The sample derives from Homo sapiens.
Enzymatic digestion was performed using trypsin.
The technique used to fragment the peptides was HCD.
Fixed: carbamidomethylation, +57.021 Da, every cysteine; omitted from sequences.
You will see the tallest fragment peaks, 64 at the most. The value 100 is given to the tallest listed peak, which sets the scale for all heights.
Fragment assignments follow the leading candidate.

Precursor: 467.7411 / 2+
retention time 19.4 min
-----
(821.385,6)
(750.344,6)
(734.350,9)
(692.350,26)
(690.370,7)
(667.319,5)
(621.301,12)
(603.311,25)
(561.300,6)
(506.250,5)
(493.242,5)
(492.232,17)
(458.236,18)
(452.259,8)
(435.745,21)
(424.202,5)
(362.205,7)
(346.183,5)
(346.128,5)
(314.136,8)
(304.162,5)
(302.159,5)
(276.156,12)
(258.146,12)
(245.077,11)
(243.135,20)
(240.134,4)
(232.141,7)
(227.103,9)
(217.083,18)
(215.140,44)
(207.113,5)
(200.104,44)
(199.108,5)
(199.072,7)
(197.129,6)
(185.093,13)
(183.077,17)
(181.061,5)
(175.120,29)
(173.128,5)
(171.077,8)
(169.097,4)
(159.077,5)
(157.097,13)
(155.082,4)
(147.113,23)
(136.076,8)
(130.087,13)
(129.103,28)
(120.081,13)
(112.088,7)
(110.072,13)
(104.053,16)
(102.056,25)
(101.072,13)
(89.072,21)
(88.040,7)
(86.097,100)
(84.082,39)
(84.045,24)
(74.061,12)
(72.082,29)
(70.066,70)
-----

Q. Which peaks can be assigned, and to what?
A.
m/z 86.097: imm(L/I)
m/z 215.140: a2
m/z 84.082: imm(K-NH3)
m/z 72.082: imm(V)
m/z 129.103: y1-H2O
m/z 692.350: y6
m/z 102.056: imm(E)
m/z 84.045: imm(E-H2O)
m/z 147.113: y1
m/z 243.135: b2
m/z 492.232: y4
m/z 130.087: y1-NH3
m/z 258.146: y2-H2O
m/z 276.156: y2
m/z 74.061: imm(T)
m/z 821.385: y7
m/z 346.128: int. SEE

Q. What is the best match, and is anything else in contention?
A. LETVSEEK (near certain)